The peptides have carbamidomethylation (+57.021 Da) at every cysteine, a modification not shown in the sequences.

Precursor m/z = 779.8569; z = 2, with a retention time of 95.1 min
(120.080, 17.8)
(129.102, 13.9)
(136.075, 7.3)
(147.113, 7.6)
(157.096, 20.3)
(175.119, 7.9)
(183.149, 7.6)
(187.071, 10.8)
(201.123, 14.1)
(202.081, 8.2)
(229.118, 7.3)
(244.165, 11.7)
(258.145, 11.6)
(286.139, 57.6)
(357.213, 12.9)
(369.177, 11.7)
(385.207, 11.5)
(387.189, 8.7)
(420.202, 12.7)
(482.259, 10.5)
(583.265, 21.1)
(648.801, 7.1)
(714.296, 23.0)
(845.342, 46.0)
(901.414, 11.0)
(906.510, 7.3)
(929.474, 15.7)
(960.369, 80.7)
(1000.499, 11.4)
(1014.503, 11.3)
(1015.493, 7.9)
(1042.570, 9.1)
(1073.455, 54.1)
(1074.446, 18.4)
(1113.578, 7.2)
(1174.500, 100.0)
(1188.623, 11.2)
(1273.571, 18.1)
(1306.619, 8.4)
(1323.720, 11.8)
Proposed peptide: no peptide assigned

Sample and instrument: The digestion used trypsin. Instrument = Q Exactive HF; fragmentation = HCD.